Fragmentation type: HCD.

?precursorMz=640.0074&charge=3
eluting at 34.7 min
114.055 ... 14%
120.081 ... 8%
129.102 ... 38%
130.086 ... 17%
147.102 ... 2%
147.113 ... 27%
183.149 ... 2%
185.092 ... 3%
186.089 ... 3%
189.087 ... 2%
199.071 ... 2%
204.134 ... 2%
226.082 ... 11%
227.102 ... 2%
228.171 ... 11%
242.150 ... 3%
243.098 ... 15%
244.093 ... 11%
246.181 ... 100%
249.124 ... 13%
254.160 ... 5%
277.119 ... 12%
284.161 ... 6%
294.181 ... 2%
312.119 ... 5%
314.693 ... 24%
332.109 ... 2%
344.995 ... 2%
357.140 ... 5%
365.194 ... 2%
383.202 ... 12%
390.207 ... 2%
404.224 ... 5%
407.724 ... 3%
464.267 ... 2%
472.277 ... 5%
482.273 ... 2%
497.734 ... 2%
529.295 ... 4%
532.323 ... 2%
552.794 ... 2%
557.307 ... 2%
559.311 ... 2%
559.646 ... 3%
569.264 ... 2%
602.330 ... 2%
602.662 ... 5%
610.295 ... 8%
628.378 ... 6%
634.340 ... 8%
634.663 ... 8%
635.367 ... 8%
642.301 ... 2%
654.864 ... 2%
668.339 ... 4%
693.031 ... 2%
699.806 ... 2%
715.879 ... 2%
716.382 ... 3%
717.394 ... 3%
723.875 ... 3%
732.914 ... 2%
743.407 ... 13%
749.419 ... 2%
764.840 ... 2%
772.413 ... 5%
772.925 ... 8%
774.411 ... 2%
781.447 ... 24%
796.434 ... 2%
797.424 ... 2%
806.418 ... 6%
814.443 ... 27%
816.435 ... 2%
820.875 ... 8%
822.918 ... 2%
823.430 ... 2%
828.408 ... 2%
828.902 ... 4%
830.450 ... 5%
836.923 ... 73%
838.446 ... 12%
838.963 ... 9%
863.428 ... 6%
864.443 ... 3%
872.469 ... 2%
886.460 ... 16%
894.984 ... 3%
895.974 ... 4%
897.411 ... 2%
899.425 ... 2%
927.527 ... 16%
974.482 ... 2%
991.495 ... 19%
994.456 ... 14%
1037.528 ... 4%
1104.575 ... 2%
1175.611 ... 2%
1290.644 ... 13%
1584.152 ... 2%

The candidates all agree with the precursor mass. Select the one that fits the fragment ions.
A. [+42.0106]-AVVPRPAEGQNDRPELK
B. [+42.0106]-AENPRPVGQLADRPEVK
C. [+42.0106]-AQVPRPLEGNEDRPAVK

Answer: B

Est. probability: 99%
Interpreted peaks: y2 (246.181) | b15^2+ (836.923) | y1-H2O (129.102) | y1 (147.113) | y7 (814.443) | y5^2+ (314.693) | y14^2+ (781.447) | b9 (991.495) | y1-NH3 (130.086) | b16^2+ (886.460) | y8 (927.527) | b2 (243.098) | b1 (114.055) | b12 (1290.644) | y6 (743.407) | int RPE (383.202) | int EN (244.093) | y2-H2O (228.171) | int EN-H2O (226.082) | y14-NH3^2+ (772.925) | parent-NH3^3+ (634.340) | int PRPVGQ (635.367) | b5 (610.295) | y5 (628.378) | b7 (806.418) | y4 (472.277) | int PR (254.160) | b3 (357.140) | y7^2+ (407.724) | int QL (242.150) | y15^3+ isotope (559.646) | b13^2+ (723.875) | int GQ (186.089) | b10^2+ (552.794) | y7-H2O (796.434) | b15-NH3^2+ (828.408) | y8^2+ (464.267) | b11 (1175.611) | b10 (1104.575) | y15^3+ (559.311) | y12^2+ (654.864) | int RPEV (482.273) | int PE (227.102) | y13^2+ (732.914) | y16^3+ (602.330) | int RPE-H2O (365.194)